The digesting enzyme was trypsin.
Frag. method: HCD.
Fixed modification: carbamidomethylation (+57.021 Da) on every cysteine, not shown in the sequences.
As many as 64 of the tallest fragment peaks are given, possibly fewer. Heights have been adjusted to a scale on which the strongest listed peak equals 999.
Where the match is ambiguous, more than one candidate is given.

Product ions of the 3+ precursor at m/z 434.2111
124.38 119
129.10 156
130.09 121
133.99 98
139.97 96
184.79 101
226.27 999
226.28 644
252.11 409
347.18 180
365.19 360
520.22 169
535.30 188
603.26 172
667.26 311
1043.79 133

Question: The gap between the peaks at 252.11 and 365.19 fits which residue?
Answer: The separation is 113.08, consistent with leucine or isoleucine (L/I) at residue mass 113.08.

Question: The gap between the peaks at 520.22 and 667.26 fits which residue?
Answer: A difference of 147.04 is observed; it matches methionine (M) with oxidation, residue mass 147.04.

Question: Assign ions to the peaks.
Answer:
- 520.22: y(4)
- 667.26: y(5)
- 252.11: b(2)
- 365.19: b(3)
- 535.30: b(5)
- 129.10: y(1)-H2O
- 130.09: y(1)-NH3
- 603.26: y(5)-CH4SO
- 347.18: b(3)-H2O

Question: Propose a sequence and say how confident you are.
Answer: HNLLGVM(ox)DEEK 99%